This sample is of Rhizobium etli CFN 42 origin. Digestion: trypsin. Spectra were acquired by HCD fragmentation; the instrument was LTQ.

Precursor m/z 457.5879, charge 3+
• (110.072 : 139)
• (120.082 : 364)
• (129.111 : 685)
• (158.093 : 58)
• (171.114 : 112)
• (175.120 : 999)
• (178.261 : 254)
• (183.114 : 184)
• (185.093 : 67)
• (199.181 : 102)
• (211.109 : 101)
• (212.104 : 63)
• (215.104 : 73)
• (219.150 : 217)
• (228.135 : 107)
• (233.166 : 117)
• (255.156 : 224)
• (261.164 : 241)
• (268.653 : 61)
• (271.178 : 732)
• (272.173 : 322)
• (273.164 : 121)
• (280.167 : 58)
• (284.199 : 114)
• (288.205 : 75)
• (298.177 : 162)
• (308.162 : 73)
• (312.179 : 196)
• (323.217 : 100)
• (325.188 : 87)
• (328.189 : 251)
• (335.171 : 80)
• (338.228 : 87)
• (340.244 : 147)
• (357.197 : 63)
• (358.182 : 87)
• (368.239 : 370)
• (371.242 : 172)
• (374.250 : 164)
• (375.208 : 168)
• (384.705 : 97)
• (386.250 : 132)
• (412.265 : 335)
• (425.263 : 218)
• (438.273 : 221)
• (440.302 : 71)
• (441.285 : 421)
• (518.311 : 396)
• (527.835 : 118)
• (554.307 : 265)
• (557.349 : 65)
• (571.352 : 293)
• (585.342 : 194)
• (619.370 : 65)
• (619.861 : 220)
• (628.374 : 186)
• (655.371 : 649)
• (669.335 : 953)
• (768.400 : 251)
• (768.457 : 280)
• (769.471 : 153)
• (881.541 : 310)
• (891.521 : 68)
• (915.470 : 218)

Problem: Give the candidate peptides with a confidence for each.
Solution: QTLLFVDEIHR (0.99)

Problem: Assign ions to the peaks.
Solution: 110.07 = immonium H, 120.08 = immonium F, 158.09 = y1-NH3, 175.12 = y1, 212.10 = b2-H2O, 268.65 = y4-H2O++, 312.18 = y2, 325.19 = b3-H2O, 335.17 = y5++, 384.71 = y6++, 425.26 = y3, 438.27 = b4-H2O, 554.31 = y4, 585.34 = b5-H2O, 669.34 = y5, 768.40 = y6, 915.47 = y7